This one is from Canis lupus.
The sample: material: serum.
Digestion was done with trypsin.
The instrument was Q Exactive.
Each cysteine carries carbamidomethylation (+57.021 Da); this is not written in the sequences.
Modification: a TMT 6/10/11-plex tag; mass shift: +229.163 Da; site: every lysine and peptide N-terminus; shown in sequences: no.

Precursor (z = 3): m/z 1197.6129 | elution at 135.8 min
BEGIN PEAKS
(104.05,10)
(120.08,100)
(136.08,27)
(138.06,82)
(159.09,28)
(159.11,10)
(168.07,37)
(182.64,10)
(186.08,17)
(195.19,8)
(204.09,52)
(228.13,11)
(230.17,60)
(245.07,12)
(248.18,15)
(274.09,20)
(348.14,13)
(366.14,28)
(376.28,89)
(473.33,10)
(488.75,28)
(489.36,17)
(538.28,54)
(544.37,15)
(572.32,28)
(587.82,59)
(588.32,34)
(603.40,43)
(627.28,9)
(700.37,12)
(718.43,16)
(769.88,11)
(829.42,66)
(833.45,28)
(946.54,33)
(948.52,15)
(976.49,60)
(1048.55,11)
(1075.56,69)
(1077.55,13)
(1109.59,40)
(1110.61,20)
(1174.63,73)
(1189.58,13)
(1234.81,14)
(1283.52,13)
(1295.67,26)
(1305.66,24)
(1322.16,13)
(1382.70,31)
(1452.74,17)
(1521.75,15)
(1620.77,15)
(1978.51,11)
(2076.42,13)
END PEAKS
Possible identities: {"NIDQEFVVMFSVVDENLSWYLDDNIK": "99%"}
Modifications: only the fixed ones
Molecular formula: C158[13C]8H250N34[15N]2O50S
Theoretical neutral mass: 3589.8056 Da
Mass error: +3.1 ppm
Explained intensity: 58%
Order not fixed by the main ion series: N1-D3, S11-L17
Peak assignments:
m/z 120.08: Imm-F
m/z 376.28: y1
m/z 1174.63: b8
m/z 1075.56: b7
m/z 829.42: b5
m/z 230.17: cleaved tag
m/z 976.49: b6
m/z 603.40: y3
m/z 1109.59: y7
m/z 946.54: y6
m/z 1382.70: y9
m/z 159.09: Imm-W
m/z 833.45: y5
m/z 572.32: b3
m/z 136.08: Imm-Y
m/z 1295.67: y8
m/z 1305.66: b9
m/z 1452.74: b10
m/z 489.36: y2
m/z 718.43: y4
m/z 1521.75: b11-H2O
m/z 245.07: int(DE)
m/z 700.37: b4
m/z 228.13: int(NL)
m/z 104.05: Imm-M